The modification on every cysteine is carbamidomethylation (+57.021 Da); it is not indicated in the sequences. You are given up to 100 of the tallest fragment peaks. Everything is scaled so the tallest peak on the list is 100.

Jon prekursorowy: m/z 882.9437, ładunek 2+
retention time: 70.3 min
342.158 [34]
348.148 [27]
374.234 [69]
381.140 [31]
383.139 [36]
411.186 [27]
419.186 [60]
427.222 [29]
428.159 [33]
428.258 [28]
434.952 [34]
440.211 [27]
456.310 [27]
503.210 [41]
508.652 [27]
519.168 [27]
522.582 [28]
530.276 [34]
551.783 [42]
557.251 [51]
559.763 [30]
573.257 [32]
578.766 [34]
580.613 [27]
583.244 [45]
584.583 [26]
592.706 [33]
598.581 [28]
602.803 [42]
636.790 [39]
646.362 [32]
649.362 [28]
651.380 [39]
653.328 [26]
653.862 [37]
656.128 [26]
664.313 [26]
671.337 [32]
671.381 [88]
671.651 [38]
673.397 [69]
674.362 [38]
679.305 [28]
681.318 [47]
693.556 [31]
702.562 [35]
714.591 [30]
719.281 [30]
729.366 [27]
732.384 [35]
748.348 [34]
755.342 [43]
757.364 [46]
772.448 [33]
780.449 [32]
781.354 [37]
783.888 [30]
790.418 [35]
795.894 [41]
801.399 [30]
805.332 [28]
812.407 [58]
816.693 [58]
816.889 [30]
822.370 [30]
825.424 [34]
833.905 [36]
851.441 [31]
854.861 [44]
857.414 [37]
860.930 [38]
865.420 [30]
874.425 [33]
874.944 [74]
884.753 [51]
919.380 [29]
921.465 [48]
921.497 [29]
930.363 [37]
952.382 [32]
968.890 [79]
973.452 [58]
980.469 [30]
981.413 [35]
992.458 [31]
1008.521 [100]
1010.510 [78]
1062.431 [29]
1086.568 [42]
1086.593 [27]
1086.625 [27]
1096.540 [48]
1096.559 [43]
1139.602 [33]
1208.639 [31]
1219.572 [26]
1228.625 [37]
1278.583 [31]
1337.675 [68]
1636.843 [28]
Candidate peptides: {"QDALELSSFQNIIMR": "strong, 90%"}
Calculated monoisotopic mass: 1763.8876 Da | Intensity explained: 13% | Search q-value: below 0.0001 | Observed mass: 1763.873 Da | Residues whose order the peaks leave open: D2-L4, L6-S7, F9-Q10, N11-R15
Fragment ions: 411.186: b4-17, 557.251: b5, 646.362: y5, 757.364: b7, 874.425: parent-17^2, 921.497: y7, 973.452: b9-18, 1008.521: y8, 1208.639: y10, 1337.675: y11, 1636.843: y14

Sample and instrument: Proteins were subjected to digestion with trypsin. Run on timsTOF Pro.